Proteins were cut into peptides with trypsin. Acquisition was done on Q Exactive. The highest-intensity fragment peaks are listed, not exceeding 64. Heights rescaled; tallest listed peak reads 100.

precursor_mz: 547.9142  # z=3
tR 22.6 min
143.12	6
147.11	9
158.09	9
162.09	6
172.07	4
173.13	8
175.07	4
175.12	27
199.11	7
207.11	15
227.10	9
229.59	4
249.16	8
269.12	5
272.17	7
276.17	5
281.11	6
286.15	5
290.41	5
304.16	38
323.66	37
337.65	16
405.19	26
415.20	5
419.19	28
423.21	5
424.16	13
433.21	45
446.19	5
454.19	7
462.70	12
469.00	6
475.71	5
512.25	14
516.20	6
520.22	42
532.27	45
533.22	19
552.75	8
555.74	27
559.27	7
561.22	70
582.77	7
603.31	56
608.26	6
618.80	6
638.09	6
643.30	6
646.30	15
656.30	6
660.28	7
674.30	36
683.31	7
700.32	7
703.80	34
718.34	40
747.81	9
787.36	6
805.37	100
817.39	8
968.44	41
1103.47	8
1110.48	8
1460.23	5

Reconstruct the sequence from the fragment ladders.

The precursor at m/z 547.9142 with charge 3+ has a neutral mass of 1640.721 Da.

y series (read from the C-terminus; start 19.018, water plus a proton):
y1 175.12: +156.10 = R
y2 304.16: +129.04 = E
y3 433.21: +129.05 = E
y4 532.27: +99.06 = V
y5 603.31: +71.04 = A
y6 718.34: +115.03 = D
y7 805.37: +87.03 = S
y8 968.44: +163.07 = Y
The whole peptide (MH+) lies 673.29 above the last y ion, matching a gap (residues unknown)

For the b series, read from the N-terminus and start from a proton (1.007):
b ion 424.16: +423.15 = a gap (residues unknown)
b ion 561.22: +137.06 = H
b ion 674.30: +113.08 = L/I

Putting the steps together: [gap 423.15]HLYSDAVEER. This is not a full sequence. L = Leu or Ile.

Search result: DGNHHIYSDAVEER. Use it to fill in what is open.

423.15 = DGNH (calculated 423.150)
The whole peptide comes to 1640.718 Da, against 1640.721 measured.

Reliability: 99%
What each peak is: 175.12 y1 | 304.16 y2 | 433.21 y3 | 532.27 y4 | 603.31 y5 | 718.34 y6 | 805.37 y7 | 968.44 y8 | 424.16 b4 | 561.22 b5 | 281.11 b5++ | 674.30 b6 | 337.65 b6++ | 419.19 b7++ | 462.70 b8++ | 520.22 b9++ | 555.74 b10++ | 158.09 y1-NH3 | 415.20 y3-H2O | 700.32 y6-H2O | 787.36 y7-H2O | 475.71 y8-H2O++ | 454.19 b8-NH3++ | 533.22 a5 | 646.30 a6 | 172.07 int. GN | 446.19 int. GNHH